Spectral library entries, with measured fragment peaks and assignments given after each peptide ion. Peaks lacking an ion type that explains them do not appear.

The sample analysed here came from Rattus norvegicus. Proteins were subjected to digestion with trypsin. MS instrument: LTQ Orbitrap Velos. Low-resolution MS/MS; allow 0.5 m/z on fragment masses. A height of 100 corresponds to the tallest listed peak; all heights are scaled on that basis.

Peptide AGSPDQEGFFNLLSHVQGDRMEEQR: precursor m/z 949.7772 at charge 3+
736.7/10 [y12²⁺]
793.1/8 [y13²⁺]
878.4/100 [y22³⁺]
901.3/17 [y23-H2O³⁺]
907.4/13 [y23³⁺]
980.2/9 [y16²⁺]
1082.3/33 [y18²⁺]
1146.8/16 [y19²⁺]
1210.8/13 [y20²⁺]
1273.2/4 [b23²⁺]
1316.8/11 [y22²⁺]
Probability: 0.99